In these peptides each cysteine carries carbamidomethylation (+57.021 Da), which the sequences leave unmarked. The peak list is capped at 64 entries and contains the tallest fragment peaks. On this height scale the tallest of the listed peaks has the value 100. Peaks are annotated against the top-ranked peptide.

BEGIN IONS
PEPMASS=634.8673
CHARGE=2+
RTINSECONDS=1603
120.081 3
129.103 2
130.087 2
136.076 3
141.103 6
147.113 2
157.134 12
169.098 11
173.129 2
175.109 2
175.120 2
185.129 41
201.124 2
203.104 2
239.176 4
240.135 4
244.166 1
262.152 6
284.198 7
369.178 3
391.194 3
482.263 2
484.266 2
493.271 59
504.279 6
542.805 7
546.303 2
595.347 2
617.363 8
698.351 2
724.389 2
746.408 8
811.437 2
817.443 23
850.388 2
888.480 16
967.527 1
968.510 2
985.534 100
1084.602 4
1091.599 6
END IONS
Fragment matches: 175.120 y1 +R | 262.152 y2 +S | 391.194 y3 +E | 504.279 y4 +L | 617.363 y5 +L | 746.408 y6 +E | 817.443 y7 +A | 888.480 y8 +A | 985.534 y9 +P | 493.271 y9++ | 1084.602 y10 +V | 542.805 y10++ | 185.129 b2 +AL | 284.198 b3 +V | 967.527 y9-H2O | 968.510 y9-NH3 | 484.266 y9-H2O++ | 157.134 a2 | 141.103 internal PA-CO | 169.098 internal PA | 240.135 internal PAA | 369.178 internal PAAE | 482.263 internal PAAEL | 595.347 internal PAAELL
Assignment: ALVPAAELLESR
Confidence in the match: almost certain
Mods: none
Intensity explained: 90%
Stretches of unproven order: A1-L2

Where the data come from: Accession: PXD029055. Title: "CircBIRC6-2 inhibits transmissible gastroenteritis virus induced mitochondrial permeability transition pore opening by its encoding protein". Organism of origin: Sus scrofa domesticus. Recorded for this sample: strain: IPEC-J2; material: cells; genotype: overexpression of Flag-BIRC6-236aa; treatment: TGEV infection; dose: 1 MOI; time: 12 h after infection; extract: anti-Flag immunoprecipitate. Digest: trypsin. Fragmentation: HCD; instrument: Orbitrap Fusion Lumos.